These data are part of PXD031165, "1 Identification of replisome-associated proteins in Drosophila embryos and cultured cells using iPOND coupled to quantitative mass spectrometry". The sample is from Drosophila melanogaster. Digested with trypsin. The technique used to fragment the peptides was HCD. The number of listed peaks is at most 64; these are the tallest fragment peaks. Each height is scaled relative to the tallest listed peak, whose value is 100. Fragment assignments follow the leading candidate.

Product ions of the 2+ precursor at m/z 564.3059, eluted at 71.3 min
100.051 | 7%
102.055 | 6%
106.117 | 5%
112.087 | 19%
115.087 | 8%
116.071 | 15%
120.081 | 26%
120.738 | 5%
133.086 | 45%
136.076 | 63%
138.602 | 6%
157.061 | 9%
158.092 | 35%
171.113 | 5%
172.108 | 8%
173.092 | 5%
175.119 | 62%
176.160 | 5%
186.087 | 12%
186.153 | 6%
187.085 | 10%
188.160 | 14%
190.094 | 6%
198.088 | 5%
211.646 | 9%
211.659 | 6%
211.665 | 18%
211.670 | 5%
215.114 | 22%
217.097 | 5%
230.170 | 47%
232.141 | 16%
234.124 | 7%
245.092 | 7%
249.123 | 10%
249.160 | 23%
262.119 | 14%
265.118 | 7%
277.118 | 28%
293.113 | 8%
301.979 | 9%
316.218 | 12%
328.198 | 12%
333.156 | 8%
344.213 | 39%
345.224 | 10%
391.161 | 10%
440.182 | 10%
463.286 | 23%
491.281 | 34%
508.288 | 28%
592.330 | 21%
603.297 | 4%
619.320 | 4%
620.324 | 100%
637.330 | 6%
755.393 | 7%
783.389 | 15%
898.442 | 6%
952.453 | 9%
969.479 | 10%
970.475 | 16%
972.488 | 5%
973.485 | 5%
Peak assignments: 175.119 = y1, 232.141 = y2, 345.224 = y3, 508.288 = y4, 637.330 = y5, 344.213 = b1, 491.281 = b2, 620.324 = b3, 783.389 = b4, 158.092 = y1-NH3, 215.114 = y2-NH3, 328.198 = y3-NH3, 619.320 = y5-H2O, 603.297 = b3-NH3, 316.218 = a1, 463.286 = a2, 592.330 = a3, 755.393 = a4, 171.113 = int. LG, 249.123 = int. FE-CO, 265.118 = int. EY-CO, 277.118 = int. FE, 293.113 = int. EY, 440.182 = int. FEY, 102.055 = imm(E), 112.087 = imm(R-NH3), 120.081 = imm(F), 136.076 = imm(Y), 230.170 = whole tag
Likeliest peptide: [+229.1629]-NFEYLGR
P(correct): 0.99
Modifications: a TMT 6/10/11-plex tag on the N-terminus
Elemental formula: C49[13C]4H79N12[15N]O14
Monoisotopic mass: 1126.5974 Da
Share of listed intensity explained: 66%
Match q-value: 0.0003
Protein's organism: Drosophila melanogaster
Observed mass: 1126.597 Da
Order not shown by the fragments: none